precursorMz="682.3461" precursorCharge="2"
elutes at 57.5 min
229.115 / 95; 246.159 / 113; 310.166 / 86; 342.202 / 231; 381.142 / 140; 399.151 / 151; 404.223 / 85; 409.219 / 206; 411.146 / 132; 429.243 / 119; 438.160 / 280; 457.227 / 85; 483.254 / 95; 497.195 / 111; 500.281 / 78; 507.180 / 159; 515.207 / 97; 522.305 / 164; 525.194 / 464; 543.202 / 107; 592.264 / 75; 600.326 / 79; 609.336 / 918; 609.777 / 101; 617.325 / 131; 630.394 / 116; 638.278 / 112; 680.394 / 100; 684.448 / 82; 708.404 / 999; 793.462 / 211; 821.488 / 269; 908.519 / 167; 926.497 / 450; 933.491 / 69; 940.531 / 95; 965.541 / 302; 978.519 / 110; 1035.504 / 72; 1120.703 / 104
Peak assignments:
y6 708.404
y5 609.336
b6-18 525.194
y9 965.541
b5-18 438.160
y7 821.488
y3 409.219
y8 908.519
y4 522.305
b4 399.151
b4-18 381.142
y2 246.159
b7-18 638.278
b6 543.202
a6 515.207
Proposed peptide: [Gln->pyro-Glu]-QADTGSIVSLYAR
Probability: 99%
Close rivals: none
Elemental formula: C59H94N16O21 | Precursor mass error: -0.2 ppm | Observed mass: 1362.678 Da

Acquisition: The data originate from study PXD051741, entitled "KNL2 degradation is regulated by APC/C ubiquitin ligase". The sample is from Arabidopsis thaliana. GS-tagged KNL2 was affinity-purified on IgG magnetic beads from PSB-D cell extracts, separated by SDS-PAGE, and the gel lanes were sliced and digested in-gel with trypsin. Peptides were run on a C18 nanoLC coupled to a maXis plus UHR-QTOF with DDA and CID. Recorded for this sample: extract: IgG bead affinity purification, in-gel tryptic digest. The protease used was trypsin. Source instrument: maXis.